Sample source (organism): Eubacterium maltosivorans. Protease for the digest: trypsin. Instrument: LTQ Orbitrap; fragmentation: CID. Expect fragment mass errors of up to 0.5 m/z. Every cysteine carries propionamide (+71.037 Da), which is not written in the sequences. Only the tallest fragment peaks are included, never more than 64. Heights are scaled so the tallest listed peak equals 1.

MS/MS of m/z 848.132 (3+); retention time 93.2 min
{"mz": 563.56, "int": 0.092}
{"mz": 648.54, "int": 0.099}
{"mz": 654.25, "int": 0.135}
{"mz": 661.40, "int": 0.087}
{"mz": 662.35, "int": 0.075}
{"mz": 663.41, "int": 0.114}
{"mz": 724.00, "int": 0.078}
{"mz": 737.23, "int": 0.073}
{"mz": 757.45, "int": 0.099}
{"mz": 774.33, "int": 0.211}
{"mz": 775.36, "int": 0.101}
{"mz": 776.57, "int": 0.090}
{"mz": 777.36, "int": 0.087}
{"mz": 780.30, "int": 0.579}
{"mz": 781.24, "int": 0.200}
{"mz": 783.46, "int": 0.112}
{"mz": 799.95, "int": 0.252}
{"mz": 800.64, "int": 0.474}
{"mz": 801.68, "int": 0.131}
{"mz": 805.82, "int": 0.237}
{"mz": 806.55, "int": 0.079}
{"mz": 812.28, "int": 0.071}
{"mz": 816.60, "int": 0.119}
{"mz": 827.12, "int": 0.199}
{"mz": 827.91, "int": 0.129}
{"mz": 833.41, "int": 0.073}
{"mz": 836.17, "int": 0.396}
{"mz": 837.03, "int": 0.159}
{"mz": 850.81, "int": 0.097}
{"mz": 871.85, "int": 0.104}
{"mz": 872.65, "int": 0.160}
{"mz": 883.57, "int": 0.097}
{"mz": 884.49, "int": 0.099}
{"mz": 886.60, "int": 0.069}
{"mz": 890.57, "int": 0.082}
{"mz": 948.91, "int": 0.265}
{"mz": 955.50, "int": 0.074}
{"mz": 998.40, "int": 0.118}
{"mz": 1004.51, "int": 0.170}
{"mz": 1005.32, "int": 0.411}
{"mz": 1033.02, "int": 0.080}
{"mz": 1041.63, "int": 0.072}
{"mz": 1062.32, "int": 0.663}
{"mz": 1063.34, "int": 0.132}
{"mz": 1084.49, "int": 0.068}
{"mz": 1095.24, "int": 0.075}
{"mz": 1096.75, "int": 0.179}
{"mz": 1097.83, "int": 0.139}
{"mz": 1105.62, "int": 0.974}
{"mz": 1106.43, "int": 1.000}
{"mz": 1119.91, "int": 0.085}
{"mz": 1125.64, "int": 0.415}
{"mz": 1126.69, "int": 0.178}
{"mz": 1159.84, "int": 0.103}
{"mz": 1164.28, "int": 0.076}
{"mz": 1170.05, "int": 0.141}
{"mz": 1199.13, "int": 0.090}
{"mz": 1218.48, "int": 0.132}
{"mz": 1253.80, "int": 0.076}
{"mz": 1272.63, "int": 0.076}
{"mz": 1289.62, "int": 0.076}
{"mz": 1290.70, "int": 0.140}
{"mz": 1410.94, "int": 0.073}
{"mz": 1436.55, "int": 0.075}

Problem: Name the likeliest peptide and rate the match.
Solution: GFKSDIEIAQEAKPLDIREIAAK (99%)

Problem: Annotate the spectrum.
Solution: 563.56 y10++, 780.30 y21+++, 783.46 y7-NH3, 800.64 y7, 801.68 y7 iso1, 827.12 y15++, 871.85 b16++, 883.57 y16++, 890.57 b8, 1004.51 y18++, 1062.32 y19++, 1096.75 y20-H2O++, 1105.62 y20++, 1125.64 y10, 1126.69 y10 iso1, 1170.05 y21++, 1199.13 b22++, 1218.48 b11, 1253.80 y11, 1272.63 b12-NH3, 1289.62 b12

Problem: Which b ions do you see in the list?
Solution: b8, b11, b12, b16 and b22.

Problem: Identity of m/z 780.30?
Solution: m/z 780.30 corresponds to y21+++, i.e. the last 21 residues (KSDIEIAQEAKPLDIREIAAK), charge 3+.

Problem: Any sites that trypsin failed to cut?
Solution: Cleavage was missed after K3 and R18, for a total of 2.

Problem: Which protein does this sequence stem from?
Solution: Formate--tetrahydrofolate ligase (fhs, A0A4P9C900), residues 2 to 24.